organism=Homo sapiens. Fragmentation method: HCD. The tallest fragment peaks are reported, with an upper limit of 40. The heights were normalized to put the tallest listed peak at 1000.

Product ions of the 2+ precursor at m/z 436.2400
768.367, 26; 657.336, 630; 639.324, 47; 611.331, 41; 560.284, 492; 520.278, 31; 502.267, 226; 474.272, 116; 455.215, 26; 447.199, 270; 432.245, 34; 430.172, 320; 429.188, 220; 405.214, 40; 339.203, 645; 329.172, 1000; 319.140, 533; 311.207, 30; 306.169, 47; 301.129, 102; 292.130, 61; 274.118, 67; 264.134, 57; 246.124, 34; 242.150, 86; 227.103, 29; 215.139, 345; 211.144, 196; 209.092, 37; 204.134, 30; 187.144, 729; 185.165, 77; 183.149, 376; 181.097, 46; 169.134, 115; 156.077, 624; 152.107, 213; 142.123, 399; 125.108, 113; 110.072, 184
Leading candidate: LTPLQYH
Confidence: 99%
Elemental formula: C41H62N10O11
Share of listed intensity explained: 82%
Bonds covered: 5 of 6
Protein's organism: Homo sapiens
Observed mass: 870.465 Da
Order not fixed by the main ion series: L1-T2
Annotated peaks:
- y1, 156.077
- y2, 319.140
- y3, 447.199
- y4, 560.284
- y5, 657.336
- y5^2, 329.172
- b2, 215.139
- y2-18, 301.129
- y3-18, 429.188
- y3-17, 430.172
- a2, 187.144
- PL-28 internal, 183.149
- PL internal, 211.144
- LQ internal, 242.150
- QY-28 internal, 264.134
- QY internal, 292.130
- PLQ internal, 339.203
- LQY internal, 405.214
- PLQY internal, 502.267
- immonium H, 110.072